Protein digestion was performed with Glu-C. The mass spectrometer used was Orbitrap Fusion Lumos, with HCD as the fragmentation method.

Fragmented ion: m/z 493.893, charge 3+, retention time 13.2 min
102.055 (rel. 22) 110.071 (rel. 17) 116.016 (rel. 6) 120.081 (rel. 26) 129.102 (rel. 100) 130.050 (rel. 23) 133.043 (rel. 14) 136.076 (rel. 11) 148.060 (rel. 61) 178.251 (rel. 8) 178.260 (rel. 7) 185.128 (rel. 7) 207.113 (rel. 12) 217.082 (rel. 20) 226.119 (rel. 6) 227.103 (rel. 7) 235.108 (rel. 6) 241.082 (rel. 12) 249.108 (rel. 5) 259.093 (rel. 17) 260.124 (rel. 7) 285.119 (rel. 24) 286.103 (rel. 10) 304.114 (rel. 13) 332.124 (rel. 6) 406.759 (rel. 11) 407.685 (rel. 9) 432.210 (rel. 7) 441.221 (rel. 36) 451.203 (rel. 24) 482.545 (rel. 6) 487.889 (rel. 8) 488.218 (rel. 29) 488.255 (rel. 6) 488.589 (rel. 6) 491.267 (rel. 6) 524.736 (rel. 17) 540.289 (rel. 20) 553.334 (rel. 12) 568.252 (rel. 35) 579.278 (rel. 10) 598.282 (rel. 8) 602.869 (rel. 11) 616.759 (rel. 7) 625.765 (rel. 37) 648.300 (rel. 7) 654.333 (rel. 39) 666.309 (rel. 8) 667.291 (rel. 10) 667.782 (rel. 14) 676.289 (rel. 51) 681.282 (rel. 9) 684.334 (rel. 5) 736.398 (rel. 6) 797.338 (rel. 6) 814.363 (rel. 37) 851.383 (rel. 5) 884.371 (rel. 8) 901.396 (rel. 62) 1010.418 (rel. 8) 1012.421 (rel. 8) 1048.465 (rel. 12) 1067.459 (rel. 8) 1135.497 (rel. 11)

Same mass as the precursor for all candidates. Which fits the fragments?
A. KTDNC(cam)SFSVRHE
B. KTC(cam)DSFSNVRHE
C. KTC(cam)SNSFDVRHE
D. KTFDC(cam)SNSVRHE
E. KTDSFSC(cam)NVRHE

E fits best.

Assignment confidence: 99%
Peaks accounted for:
102.06  Imm-E
110.07  Imm-H
120.08  Imm-F
130.05  y_1-H2O
133.04  Imm-C(cam)
148.06  y_1
207.11  internal-SF-CO
217.08  internal-TD
235.11  internal-SF
285.12  y_2
286.10  internal-TDS-H2O
304.11  internal-TDS
407.69  y_6²⁺
432.21  b_4
441.22  y_3
451.20  y_7²⁺
487.89  parent-H2O³⁺
488.22  parent-NH3³⁺
524.74  y_8²⁺
540.29  y_4
568.25  y_9²⁺
579.28  b_5
598.28  b_10²⁺
616.76  y_10-H2O²⁺
625.77  y_10²⁺
648.30  b_6-H2O
654.33  y_5
666.31  b_6
667.78  y_11-NH3²⁺
676.29  y_11²⁺
797.34  y_6-NH3
814.36  y_6
884.37  y_7-NH3
901.40  y_7
1048.47  y_8
1135.50  y_9